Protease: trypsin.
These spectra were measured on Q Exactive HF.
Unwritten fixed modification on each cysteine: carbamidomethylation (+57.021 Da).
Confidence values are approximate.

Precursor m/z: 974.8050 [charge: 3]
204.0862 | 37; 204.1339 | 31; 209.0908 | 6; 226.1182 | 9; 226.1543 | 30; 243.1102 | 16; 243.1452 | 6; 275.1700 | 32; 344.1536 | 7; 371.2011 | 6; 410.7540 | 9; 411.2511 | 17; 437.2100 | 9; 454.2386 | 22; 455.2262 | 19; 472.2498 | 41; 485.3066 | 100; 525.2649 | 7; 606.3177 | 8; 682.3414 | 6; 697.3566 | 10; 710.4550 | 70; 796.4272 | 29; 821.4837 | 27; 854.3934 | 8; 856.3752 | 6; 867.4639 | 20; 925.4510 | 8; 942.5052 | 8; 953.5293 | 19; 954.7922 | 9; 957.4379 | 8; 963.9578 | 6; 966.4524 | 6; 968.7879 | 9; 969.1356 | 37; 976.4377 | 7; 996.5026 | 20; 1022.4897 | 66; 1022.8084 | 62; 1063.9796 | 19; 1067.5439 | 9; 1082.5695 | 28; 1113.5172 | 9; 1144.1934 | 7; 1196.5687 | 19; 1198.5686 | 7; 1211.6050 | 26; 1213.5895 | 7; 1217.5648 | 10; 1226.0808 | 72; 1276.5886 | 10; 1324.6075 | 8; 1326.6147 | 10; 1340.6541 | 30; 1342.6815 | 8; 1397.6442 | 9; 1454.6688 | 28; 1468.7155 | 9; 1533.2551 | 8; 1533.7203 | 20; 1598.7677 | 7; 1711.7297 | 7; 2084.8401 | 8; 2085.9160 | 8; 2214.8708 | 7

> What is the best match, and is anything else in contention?
1. KNQTPQVAEAEEEQEEEDQPKPLAGK - 99%

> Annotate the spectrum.
485.3066 -> y5, 1226.0808 -> y22^2, 710.4550 -> y7, 472.2498 -> b4, 969.1356 -> precursor-NH3^3, 275.1700 -> y3, 204.1339 -> y2, 226.1543 -> internal PK, 1340.6541 -> y12, 796.4272 -> b7, 1454.6688 -> b13, 1082.5695 -> y10, 821.4837 -> y8-NH3, 1211.6050 -> y11, 454.2386 -> b4-H2O, 867.4639 -> b8, 996.5026 -> b9, 1063.9796 -> y19^2, 1196.5687 -> b11, 455.2262 -> b4-NH3, 953.5293 -> y9, 411.2511 -> y8-NH3^2, 1276.5886 -> y23^2, 697.3566 -> b6, 1217.5648 -> y22-NH3^2, 968.7879 -> precursor-H2O^3, 1067.5439 -> b10, 226.1182 -> b2-NH3, 1468.7155 -> y13, 1113.5172 -> y20^2, 1397.6442 -> y25^2, 606.3177 -> y11^2, 2084.8401 -> b18, 1324.6075 -> b23^2, 525.2649 -> b10-H2O^2, 344.1536 -> internal NQT, 976.4377 -> b17-H2O^2, 856.3752 -> b15^2, 371.2011 -> b3, 243.1452 -> b2, 963.9578 -> y17^2

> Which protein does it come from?
Lipocalin/cytosolic fatty-acid binding domain-containing protein (A0A7M6UFL2), residues 209 to 234; number of other genes with the same peptide: 1.